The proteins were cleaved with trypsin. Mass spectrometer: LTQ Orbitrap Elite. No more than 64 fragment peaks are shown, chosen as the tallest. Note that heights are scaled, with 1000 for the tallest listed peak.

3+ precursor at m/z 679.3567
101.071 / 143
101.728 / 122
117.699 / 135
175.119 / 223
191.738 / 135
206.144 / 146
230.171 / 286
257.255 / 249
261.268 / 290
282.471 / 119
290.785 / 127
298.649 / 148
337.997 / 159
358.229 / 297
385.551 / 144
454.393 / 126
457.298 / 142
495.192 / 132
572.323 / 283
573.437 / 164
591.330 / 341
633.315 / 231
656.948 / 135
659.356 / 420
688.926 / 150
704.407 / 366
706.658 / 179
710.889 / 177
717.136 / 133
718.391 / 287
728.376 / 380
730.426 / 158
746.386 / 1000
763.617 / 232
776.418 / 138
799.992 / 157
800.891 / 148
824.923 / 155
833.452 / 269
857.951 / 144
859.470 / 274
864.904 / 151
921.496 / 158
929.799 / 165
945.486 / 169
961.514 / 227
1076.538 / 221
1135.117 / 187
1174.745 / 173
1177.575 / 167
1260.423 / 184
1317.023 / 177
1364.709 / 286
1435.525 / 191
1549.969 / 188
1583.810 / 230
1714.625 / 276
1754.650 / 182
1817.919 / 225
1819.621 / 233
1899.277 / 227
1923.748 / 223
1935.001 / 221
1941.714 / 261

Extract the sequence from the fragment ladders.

In neutral form, the 3+ precursor at m/z 679.3567 has a mass of 2035.048 Da.

y ladder (C-terminus first), start = water + proton (19.018):
y1 175.119: +156.101 = R
y ion 591.330: +416.211 = unidentified residues
y ion 704.407: +113.077 = L/I
y ion 833.452: +129.045 = E
y ion 961.514: +128.062 = Q
y ion 1076.538: +115.024 = D
y ion 1177.575: +101.037 = T
From: last y ion; to: whole peptide (MH+); difference: 858.48 = unidentified residues

b series read N-terminus first; origin at a proton (1.007):
b1 358.229: +357.222 = Q with the terminal +229.16
b2 457.298: +99.069 = V
b3 572.323: +115.025 = D
b4 659.356: +87.033 = S
b5 746.386: +87.030 = S
b6 859.470: +113.084 = L/I

Combined: (tmt)-QVDSSLTDQEL<gap 416.211>R. These steps give only the mass of each gap. L is written for L/I.

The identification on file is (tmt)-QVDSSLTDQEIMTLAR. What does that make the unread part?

416.211 Da is MTLA, whose residues add up to 416.209.
Total: 2035.046 Da calculated, 2035.048 Da from the precursor.

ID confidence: confident
Peak labels: immonium Q (101.071), y1 (175.119), intact tag (230.171), b1 (358.229), b2 (457.298), b3 (572.323), y5 (591.330), b4 (659.356), y6 (704.407), a5 (718.391), b5-H2O (728.376), b5 (746.386), y7 (833.452), b6 (859.470), y8 (961.514), y9 (1076.538), y10 (1177.575)